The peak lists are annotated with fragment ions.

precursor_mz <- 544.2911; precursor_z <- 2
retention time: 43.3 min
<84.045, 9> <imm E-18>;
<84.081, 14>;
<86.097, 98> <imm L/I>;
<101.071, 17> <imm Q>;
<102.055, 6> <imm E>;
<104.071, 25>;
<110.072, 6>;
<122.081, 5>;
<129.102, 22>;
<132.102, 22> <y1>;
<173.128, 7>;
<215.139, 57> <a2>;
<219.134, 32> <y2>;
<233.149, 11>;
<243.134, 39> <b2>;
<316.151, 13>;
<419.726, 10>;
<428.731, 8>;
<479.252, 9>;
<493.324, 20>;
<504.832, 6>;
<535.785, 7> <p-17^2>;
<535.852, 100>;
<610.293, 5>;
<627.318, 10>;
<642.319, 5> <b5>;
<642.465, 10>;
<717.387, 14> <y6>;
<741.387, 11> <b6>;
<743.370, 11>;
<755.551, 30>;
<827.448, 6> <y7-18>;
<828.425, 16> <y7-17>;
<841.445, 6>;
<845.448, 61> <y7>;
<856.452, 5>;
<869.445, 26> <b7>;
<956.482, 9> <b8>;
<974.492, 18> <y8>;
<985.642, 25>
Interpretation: LEQDRVQSL (99%)
Chemical formula: C45H78N14O17 | Calculated mass: 1086.5669 Da | Precursor error: +0.7 ppm | Cleavages seen: 7 of 8 | Protein match: HBS1-like protein (HBS1L, Q9Y450) | Species: Homo sapiens | Residues the ladder does not order: D4-R5

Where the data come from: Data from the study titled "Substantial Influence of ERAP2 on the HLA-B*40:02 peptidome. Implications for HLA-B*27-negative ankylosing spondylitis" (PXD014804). Sample organism: Homo sapiens. Experimental condition: strain: HMy2.C1R transfected with HLA-B*40:02; material: B lymphoblastoid cells; extract: HLA class I-bound peptides (W6/32 immunoaffinity, acid elution). Measurement was carried out with no protease digestion. Spectra were acquired by HCD fragmentation; the instrument was Q Exactive.